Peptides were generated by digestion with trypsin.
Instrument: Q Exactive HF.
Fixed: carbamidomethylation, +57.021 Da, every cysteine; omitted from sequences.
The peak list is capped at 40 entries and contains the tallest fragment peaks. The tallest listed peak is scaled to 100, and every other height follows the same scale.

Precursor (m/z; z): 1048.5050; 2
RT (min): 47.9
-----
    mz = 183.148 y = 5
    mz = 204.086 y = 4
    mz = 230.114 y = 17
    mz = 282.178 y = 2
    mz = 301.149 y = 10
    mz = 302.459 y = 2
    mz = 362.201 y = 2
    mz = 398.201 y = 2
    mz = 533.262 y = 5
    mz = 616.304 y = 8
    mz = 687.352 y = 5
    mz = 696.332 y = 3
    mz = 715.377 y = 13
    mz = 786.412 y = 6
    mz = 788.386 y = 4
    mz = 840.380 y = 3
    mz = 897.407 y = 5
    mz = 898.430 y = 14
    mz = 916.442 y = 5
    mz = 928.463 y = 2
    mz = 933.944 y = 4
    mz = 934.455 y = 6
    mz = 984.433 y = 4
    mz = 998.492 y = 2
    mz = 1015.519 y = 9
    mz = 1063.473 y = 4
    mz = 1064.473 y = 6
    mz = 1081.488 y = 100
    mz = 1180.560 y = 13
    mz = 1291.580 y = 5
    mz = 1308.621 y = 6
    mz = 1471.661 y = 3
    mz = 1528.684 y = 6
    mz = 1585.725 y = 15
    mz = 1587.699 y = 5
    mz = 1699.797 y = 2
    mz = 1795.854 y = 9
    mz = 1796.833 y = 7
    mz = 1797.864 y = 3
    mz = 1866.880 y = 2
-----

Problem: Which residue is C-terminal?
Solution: Lysine, symbol K.

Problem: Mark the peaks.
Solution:
| m/z | ion |
|---|---|
| 362.201 | y4 |
| 533.262 | y6 |
| 696.332 | y7 |
| 840.380 | y9 |
| 897.407 | y10 |
| 984.433 | y11 |
| 1081.488 | y12 |
| 1180.560 | y13 |
| 1308.621 | y14 |
| 1471.661 | y15 |
| 1528.684 | y16 |
| 1585.725 | y17 |
| 1795.854 | y19 |
| 898.430 | y19²⁺ |
| 1866.880 | y20 |
| 933.944 | y20²⁺ |
| 230.114 | b2 |
| 301.149 | b3 |
| 398.201 | b4 |
| 788.386 | b8 |
| 916.442 | b9 |
| 1015.519 | b10 |
| 1063.473 | y12-H2O |
| 1064.473 | y12-NH3 |
| 1291.580 | y14-NH3 |
| 998.492 | b10-NH3 |
| 282.178 | internal API |
| 616.304 | internal PIGGYQ |

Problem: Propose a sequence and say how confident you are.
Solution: TQAPIGGYQVPSGGSYGNSGAK
Probability correct: 99%

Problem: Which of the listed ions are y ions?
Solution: y4, y6, y7, y9, y10, y11, y12, y13, y14, y15, y16, y17, y19 and y20.

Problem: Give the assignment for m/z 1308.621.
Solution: m/z 1308.621 corresponds to y14, i.e. the last 14 residues (QVPSGGSYGNSGAK), charge 1+.

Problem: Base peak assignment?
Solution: The peak at m/z 1081.488 is assigned to y12, which represents the last 12 residues (PSGGSYGNSGAK), charge 1+.

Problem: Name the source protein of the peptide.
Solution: Uncharacterized protein (A0A7M7LV63), residues 580 to 601 (other genes whose proteins hold it: 1).